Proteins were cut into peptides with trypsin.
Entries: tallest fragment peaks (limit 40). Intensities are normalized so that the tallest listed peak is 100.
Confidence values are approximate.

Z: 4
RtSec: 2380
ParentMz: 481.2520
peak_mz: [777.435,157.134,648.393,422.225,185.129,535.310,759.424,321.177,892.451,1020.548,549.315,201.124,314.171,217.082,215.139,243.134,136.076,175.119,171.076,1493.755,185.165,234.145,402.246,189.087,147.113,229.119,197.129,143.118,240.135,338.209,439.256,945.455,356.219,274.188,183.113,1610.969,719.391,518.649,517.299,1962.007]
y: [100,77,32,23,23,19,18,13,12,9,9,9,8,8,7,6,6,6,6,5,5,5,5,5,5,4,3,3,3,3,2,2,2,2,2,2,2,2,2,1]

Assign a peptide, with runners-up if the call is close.
TDLVSEEKKDEVFQVR (confidence 99%)

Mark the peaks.
892.451: y7, 1020.548: y8, 549.315: y4, 201.124: int(DL-CO), 217.082: b2, 175.119: y1, 1493.755: y12, 402.246: y3, 189.087: a2, 229.119: int(DL), 274.188: y2
Probable second peptide in the scan: AIELLTSSK, charge 2, m/z 481.28; its peaks: 147.113: y1, 185.129: b2, 234.145: y2, 314.171: b3, 321.177: y3, 422.225: y4, 535.310: y5, 648.393: y6, 777.435: y7